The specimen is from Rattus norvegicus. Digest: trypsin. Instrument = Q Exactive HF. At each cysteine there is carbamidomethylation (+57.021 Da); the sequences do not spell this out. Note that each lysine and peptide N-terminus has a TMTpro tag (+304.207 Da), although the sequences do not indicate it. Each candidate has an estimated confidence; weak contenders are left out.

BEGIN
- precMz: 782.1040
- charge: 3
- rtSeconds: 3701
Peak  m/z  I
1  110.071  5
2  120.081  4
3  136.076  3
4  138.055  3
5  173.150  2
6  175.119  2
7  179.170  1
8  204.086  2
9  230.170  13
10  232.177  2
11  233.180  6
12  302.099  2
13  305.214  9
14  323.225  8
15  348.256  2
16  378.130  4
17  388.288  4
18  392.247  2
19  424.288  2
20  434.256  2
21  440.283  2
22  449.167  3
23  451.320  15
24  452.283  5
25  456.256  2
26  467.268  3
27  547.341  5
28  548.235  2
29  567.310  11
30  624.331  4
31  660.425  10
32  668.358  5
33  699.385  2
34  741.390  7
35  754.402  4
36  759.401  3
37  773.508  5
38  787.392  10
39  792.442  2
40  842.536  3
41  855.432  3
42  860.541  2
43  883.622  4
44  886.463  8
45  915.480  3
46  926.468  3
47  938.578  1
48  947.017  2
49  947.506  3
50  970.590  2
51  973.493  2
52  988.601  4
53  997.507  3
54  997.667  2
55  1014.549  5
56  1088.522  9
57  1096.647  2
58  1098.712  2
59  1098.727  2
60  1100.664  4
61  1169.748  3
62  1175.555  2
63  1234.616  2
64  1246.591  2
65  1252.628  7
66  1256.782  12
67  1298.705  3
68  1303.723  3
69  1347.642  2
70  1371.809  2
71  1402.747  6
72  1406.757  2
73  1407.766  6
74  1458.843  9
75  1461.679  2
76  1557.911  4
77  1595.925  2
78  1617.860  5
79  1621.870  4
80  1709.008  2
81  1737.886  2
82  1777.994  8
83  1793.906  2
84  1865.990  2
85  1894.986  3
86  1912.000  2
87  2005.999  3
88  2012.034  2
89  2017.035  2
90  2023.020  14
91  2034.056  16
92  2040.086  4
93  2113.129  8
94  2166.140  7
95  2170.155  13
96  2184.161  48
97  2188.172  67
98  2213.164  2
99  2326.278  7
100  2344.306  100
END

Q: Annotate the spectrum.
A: immonium F 120.081; immonium Y 136.076; cleaved tag 305.214; a1 424.288; y1 451.320; b1 452.283; b2 567.310; b3 624.331; a4 759.401; b4 787.392; y2 883.622; b5 886.463; y12(2+) 947.017; b6 973.493; y3 997.667; b7 1088.522; y4 1098.712; y5 1169.748; b8 1175.555; b9 1246.591; y6 1256.782; b10 1347.642; y7 1371.809; y8 1458.843; b11 1461.679; y9 1557.911; y11 1777.994; p 2344.306

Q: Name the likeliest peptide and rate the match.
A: FDGYVSDSATNKK
Estimated confidence: confident